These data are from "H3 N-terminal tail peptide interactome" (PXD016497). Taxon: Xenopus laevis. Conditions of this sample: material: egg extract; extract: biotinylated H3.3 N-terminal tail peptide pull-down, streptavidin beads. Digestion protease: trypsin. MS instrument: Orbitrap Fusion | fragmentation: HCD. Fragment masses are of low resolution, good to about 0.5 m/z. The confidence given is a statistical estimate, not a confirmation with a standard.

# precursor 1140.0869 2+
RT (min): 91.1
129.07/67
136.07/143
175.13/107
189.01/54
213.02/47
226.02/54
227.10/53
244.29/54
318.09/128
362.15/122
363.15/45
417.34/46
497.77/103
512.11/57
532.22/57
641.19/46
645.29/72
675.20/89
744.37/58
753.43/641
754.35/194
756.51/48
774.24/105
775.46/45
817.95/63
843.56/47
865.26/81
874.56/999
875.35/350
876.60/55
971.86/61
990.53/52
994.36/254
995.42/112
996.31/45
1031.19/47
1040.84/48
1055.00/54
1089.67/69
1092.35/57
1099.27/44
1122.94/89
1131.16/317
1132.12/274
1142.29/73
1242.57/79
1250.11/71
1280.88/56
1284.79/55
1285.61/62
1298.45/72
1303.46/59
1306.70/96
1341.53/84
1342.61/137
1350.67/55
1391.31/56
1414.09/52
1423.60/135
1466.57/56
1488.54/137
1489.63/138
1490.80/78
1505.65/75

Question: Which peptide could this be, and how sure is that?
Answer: {"AVFVDLEPSVIDEVRNGTYR": "99%"}

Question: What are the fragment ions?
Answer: y1 175.13, y7 865.26, y8 994.36, y13 1505.65, y13²⁺ 753.43, y14²⁺ 817.95, y15²⁺ 874.56, y18²⁺ 1055.00, b3 318.09, b5 532.22, b6 645.29, b7 774.24, b12 1285.61, y9-NH3 1092.35, y11-H2O 1303.46, y13-NH3 1488.54, p-H2O²⁺ 1131.16, imm Y 136.07, y8 13C 995.42, y13-NH3 13C 1489.63

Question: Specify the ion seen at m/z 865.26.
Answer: The peak at m/z 865.26 comes from y7, that is, the last 7 residues (VRNGTYR), charge 1+.

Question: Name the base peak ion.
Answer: That peak, m/z 874.56, is y15²⁺: the last 15 residues (LEPSVIDEVRNGTYR), charge 2+.

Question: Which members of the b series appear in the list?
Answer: b3, b5, b6, b7 and b12.